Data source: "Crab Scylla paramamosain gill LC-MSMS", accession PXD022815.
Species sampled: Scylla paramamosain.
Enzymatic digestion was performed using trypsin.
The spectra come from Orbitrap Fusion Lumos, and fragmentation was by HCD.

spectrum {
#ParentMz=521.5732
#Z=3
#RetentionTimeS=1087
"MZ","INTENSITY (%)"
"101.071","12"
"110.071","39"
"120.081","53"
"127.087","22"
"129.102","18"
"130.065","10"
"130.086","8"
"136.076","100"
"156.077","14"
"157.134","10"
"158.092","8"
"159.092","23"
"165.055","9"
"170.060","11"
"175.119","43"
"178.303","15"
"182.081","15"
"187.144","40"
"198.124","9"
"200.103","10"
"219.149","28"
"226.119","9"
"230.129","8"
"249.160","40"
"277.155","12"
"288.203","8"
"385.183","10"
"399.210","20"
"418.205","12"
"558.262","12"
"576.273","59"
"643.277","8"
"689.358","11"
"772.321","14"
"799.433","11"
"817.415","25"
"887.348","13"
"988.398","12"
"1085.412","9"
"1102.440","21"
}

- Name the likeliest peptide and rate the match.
  FVTINTDEEDHSR - 0.99

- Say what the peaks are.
  y1 at 175.119 | y3 at 399.210 | y5 at 643.277 | y6 at 772.321 | y7 at 887.348 | y8 at 988.398 | y9 at 1102.440 | y1-NH3 at 158.092 | y9-NH3 at 1085.412 | a2 at 219.149 | imm H at 110.071 | imm F at 120.081

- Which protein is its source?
  Protein disulfide-isomerase (O3P69_013689, A0AAW0SPC2), residues 288 to 300.

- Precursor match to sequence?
  The calculated value is m/z 521.5742, and the resulting error is -2.0 ppm.

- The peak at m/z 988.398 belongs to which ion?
  m/z 988.398 is y8: the last 8 residues (TDEEDHSR), charge 1+.